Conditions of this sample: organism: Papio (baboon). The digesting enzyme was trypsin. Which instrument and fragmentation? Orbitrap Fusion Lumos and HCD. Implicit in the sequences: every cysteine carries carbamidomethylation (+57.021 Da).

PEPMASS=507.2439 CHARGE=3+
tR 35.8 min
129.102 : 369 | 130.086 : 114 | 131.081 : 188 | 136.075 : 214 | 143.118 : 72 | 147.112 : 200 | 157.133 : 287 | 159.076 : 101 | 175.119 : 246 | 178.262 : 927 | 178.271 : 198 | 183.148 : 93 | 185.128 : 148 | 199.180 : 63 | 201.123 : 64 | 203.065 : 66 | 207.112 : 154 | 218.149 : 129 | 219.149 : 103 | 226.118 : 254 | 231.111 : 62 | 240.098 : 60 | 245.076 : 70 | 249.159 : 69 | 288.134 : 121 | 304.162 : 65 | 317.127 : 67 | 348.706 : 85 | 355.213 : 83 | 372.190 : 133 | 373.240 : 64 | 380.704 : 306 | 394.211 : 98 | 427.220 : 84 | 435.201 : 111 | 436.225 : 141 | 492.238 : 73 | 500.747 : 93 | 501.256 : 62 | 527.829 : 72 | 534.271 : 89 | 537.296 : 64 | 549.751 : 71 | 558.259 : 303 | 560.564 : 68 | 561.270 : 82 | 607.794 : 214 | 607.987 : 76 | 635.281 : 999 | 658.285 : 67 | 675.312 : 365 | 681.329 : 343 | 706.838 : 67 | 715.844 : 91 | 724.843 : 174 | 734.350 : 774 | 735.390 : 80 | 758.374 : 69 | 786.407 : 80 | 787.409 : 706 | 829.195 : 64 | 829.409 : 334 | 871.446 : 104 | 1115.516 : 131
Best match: ASFVDEHTVCGVAK, probability 99%
Chemical formula: C65H102N18O22S
Calculated mass: 1518.7137 Da
Error: -2.5 ppm
Intensity explained: 29%
Bonds covered: 9 of 13
Protein: thioredoxin-disulfide reductase (NADPH) (TXNRD2, A0A096N6U2)
Location: 159-172
Measured neutral mass: 1518.710 Da
Order not shown by the fragments: H7-V9, C10-V12
Peak annotations:
129.102 : 369 y1-H2O+ | 130.086 : 114 y1-NH3+ | 131.081 : 188 a2+ | 136.075 : 214 unknown | 143.118 : 72 unknown | 147.112 : 200 y1+ | 157.133 : 287 unknown | 159.076 : 101 b2+ | 175.119 : 246 unknown | 178.262 : 927 unknown | 178.271 : 198 unknown | 183.148 : 93 unknown | 185.128 : 148 unknown | 199.180 : 63 unknown | 201.123 : 64 y2-NH3+ | 203.065 : 66 unknown | 207.112 : 154 unknown | 218.149 : 129 y2+ | 219.149 : 103 unknown | 226.118 : 254 unknown | 231.111 : 62 unknown | 240.098 : 60 unknown | 245.076 : 70 unknown | 249.159 : 69 unknown | 288.134 : 121 b3-H2O+ | 304.162 : 65 unknown | 317.127 : 67 internal VCG | 348.706 : 85 unknown | 355.213 : 83 unknown | 372.190 : 133 unknown | 373.240 : 64 unknown | 380.704 : 306 unknown | 394.211 : 98 unknown | 427.220 : 84 y8-H2O++ | 435.201 : 111 unknown | 436.225 : 141 y8++ | 492.238 : 73 y9-NH3++ | 500.747 : 93 y9++ | 501.256 : 62 unknown | 527.829 : 72 unknown | 534.271 : 89 y5+ | 537.296 : 64 unknown | 549.751 : 71 y10-NH3++ | 558.259 : 303 y10++ | 560.564 : 68 unknown | 561.270 : 82 unknown | 607.794 : 214 y11++ | 607.987 : 76 unknown | 635.281 : 999 unknown | 658.285 : 67 unknown | 675.312 : 365 unknown | 681.329 : 343 y12++ | 706.838 : 67 unknown | 715.844 : 91 y13-H2O++ | 724.843 : 174 y13++ | 734.350 : 774 unknown | 735.390 : 80 unknown | 758.374 : 69 unknown | 786.407 : 80 unknown | 787.409 : 706 unknown | 829.195 : 64 unknown | 829.409 : 334 unknown | 871.446 : 104 y8+ | 1115.516 : 131 y10+
Likely interfering peptide: VKEGM[+15.9949]NIVEAMER, 3+, precursor 507.92. Ions: y1+ 175.12, y2+ 304.16, y3+ 435.20, b5+ 561.27, y5+ 635.28, b6+ 675.31, y6+ 734.35